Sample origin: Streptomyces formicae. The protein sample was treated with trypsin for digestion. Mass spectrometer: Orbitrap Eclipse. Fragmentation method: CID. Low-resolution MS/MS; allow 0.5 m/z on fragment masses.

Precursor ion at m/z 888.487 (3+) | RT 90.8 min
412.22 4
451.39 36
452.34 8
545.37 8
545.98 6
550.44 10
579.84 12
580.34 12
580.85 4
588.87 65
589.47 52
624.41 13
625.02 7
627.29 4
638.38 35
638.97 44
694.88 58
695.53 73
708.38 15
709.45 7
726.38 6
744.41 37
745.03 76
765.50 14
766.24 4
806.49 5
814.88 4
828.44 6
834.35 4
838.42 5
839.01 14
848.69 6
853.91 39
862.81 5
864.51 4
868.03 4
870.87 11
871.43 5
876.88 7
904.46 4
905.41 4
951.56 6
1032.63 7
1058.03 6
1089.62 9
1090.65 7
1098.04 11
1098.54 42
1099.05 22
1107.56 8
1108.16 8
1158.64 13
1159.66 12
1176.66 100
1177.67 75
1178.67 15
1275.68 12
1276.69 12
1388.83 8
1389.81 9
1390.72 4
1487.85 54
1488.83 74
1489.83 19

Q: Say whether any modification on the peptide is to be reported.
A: Yes. Present: a TMTpro tag on the N-terminus and a TMTpro tag on K19.

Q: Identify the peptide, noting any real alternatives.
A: {"[+304.2071]-LDGWQQGWLVPQGEGGTVK[+304.2071]": 0.99}

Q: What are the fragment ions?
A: 451.39 y1; 452.34 y1+i; 550.44 y2; 579.84 y9-18^2; 588.87 y9^2; 638.38 y10^2; 694.88 b9^2 or y11^2; 708.38 y4; 709.45 y4+i; 744.41 b10^2; 765.50 y5; 904.46 b5; 951.56 y7; 1032.63 b6; 1089.62 b7; 1090.65 b7+i; 1098.04 b18-18^2; 1158.64 y9-18; 1176.66 y9; 1177.67 y9+i; 1275.68 b8 or y10; 1487.85 b10

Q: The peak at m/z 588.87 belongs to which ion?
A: The identity of the m/z 588.87 peak is y9^2: the last 9 residues (PQGEGGTVK), charge 2+.